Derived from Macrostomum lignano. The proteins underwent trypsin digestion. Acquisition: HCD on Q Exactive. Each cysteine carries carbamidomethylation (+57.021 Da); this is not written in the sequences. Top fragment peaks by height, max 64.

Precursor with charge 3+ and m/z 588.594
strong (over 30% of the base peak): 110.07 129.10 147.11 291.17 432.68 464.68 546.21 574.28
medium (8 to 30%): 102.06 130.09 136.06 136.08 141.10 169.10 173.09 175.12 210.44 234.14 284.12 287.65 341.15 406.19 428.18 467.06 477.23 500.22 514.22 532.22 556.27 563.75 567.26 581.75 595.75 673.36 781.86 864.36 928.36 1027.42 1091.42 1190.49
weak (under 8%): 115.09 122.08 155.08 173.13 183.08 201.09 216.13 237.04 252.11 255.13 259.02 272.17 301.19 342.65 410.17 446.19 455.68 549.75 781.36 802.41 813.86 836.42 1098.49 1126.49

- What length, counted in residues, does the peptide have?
  15 amino acid residues.

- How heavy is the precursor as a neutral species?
  The calculation (m/z − 1.00728) × 3 returns 1762.760 Da.

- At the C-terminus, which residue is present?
  K, that is, lysine.

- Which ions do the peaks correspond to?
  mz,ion
147.11,y(1) +K
234.14,y(2) +S
291.17,y(3) +G
406.19,y(4) +D
477.23,y(5) +A
574.28,y(6) +P
287.65,y(6)++
673.36,y(7) +V
836.42,y(8) +Y
813.86,y(14)++
252.11,b(2) +HN
342.65,b(5)++ +REM[Oxidation]
928.36,b(7) +ED
464.68,b(7)++
1091.42,b(8) +Y
546.21,b(8)++
1190.49,b(9) +V
595.75,b(9)++
129.10,y(1)-H2O
130.09,y(1)-NH3
216.13,y(2)-H2O
556.27,y(6)-H2O
781.86,y(14)-CH4SO++
864.36,b(7)-CH4SO
455.68,b(7)-H2O++
1027.42,b(8)-CH4SO
1126.49,b(9)-CH4SO
567.26,precursor-CH4SO+++
141.10,internal-PA-CO
169.10,internal-PA
284.12,internal-PAD
341.15,internal-PADG
428.18,internal-PADGS
102.06,E immonium
110.07,H immonium
136.08,Y immonium

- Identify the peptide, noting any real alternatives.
  HNREM[Oxidation]EDYVPADGSK
Conf.: firm, 99%
Alternative assignments: nothing close